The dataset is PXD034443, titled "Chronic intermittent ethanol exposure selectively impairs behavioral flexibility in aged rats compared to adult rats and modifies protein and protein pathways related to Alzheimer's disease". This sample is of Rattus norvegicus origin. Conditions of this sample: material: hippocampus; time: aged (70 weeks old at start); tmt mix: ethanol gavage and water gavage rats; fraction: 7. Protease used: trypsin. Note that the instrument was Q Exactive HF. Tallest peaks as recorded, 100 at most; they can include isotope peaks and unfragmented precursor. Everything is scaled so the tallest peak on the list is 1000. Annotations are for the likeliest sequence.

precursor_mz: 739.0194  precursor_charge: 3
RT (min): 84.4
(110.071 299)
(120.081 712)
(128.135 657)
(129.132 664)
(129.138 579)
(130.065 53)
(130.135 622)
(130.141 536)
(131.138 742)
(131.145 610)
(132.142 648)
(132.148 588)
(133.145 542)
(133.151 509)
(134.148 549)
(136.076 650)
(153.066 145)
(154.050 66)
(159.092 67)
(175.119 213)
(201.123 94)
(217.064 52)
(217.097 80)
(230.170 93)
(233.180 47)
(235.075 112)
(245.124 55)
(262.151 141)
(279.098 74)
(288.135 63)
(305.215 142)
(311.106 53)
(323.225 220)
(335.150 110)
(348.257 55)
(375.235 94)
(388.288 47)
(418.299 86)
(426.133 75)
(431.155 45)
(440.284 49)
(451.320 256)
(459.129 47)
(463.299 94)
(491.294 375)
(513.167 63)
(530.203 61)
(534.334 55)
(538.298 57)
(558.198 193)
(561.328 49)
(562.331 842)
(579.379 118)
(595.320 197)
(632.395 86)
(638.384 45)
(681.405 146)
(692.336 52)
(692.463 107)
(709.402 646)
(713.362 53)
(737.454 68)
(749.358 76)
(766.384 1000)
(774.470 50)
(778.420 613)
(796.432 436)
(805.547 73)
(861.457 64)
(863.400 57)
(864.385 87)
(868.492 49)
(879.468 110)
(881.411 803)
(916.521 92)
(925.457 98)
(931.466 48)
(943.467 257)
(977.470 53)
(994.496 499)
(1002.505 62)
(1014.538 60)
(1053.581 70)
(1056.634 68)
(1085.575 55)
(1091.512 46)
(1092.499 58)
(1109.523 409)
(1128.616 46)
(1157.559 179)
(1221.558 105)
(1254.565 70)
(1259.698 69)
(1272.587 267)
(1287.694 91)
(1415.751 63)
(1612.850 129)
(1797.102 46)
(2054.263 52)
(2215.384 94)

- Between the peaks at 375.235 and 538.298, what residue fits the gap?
  The match is tyrosine (Y): gap 163.063, residue mass 163.063.

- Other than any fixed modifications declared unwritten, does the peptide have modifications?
  Yes (a TMTpro tag on the N-terminus and oxidation on M5).

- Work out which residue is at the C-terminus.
  R (arginine).

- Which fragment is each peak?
  immonium F (120.081), tag reporter (128.135), tag reporter (129.132), tag reporter (129.138), tag reporter (130.135), tag reporter (130.141), tag reporter (131.138), tag reporter (131.145), tag reporter (132.142), tag reporter (132.148), tag reporter (133.145), tag reporter (133.151), tag reporter (134.148), immonium Y (136.076), immonium W (159.092), y1 (175.119), internal IS (201.123), internal SM(ox)-H2O (217.064), internal SM(ox) (235.075), y2-NH3 (245.124), y2 (262.151), internal YD (279.098), tag ion (305.215), internal M(ox)Y (311.106), y3 (375.235), internal M(ox)YD (426.133), a1 (463.299), b1 (491.294), internal SM(ox)YD (513.167), a2 (534.334), y4 (538.298), b2 (562.331), y5 (595.320), a3 (681.405), y6-NH3 (692.336), b3 (709.402), y7-NH3 (749.358), y7 (766.384), b4-H2O (778.420), b4 (796.432), y8-H2O (863.400), y8-NH3 (864.385), b5-CH4SO (879.468), y8 (881.411), b5-H2O (925.457), b5 (943.467), y9-NH3 (977.470), y9 (994.496), y10-H2O (1091.512), y10-NH3 (1092.499), y10 (1109.523), b7-CH4SO (1157.559), b7 (1221.558), y11-H2O (1254.565), y11 (1272.587)

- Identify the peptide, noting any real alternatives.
  (tmtpro)-WAFSM(ox)YDLDGNGYISR
Assignment confidence: 0.99

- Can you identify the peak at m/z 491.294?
  m/z 491.294 corresponds to b1, i.e. the first residue (W), charge 1+.

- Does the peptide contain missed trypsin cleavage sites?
  Missed sites: 0.

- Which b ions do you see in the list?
  b1, b2, b3, b4, b5 and b7.